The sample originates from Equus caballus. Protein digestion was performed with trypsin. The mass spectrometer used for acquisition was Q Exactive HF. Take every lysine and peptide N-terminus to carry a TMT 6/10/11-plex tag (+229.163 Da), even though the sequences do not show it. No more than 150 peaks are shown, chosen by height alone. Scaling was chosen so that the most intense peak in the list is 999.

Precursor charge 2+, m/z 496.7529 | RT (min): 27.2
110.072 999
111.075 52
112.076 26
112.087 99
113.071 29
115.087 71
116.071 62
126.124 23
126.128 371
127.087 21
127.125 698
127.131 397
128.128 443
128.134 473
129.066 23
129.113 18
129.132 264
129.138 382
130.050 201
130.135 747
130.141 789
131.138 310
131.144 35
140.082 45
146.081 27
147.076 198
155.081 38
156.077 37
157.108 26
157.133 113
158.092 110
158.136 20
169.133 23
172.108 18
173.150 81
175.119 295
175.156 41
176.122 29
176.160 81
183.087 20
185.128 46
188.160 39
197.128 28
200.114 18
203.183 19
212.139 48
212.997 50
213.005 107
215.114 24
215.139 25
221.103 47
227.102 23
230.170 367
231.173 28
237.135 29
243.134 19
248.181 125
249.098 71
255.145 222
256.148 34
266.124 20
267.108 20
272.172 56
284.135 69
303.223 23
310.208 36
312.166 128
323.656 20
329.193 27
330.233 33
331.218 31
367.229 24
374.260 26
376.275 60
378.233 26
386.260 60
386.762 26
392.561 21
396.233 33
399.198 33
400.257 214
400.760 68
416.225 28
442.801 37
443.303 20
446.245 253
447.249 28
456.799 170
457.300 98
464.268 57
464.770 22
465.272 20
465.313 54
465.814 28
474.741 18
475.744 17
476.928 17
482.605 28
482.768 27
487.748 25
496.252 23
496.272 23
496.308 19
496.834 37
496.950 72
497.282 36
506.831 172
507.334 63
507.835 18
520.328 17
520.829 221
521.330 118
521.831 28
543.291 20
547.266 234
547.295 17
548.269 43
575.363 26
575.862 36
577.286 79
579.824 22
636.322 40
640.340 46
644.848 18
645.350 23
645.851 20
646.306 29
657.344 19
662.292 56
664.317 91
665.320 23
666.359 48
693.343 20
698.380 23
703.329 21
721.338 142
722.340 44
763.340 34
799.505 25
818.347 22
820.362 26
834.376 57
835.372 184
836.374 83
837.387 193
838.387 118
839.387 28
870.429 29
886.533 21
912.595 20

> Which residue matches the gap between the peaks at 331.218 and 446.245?
The residue matching the gap of 115.027 is aspartate (D), residue mass 115.027.

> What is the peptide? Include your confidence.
{"TDMSGPR": "99%"}

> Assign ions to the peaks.
112.09 R-NH3 immonium, 126.12 tag reporter, 126.13 tag reporter, 127.13 tag reporter, 127.13 tag reporter, 128.13 tag reporter, 128.13 tag reporter, 129.11 R immonium, 129.13 tag reporter, 129.14 tag reporter, 130.14 tag reporter, 130.14 tag reporter, 131.14 tag reporter, 131.14 tag reporter, 157.11 y1-H2O, 158.09 y1-NH3, 175.12 y1, 176.12 y1 13C, 230.17 cleaved tag, 231.17 cleaved tag 13C, 255.15 y2-NH3, 256.15 y2-NH3 13C, 272.17 y2, 303.22 a1, 312.17 y3-NH3, 329.19 y3, 331.22 b1, 399.20 y4-NH3, 416.23 y4, 446.25 b2, 447.25 b2 13C, 487.75 precursor-H2O++, 547.27 y5, 548.27 y5 13C, 577.29 b3, 636.32 a4, 646.31 b4-H2O, 662.29 y6, 664.32 b4, 665.32 b4 13C, 693.34 a5, 703.33 b5-H2O, 721.34 b5, 722.34 b5 13C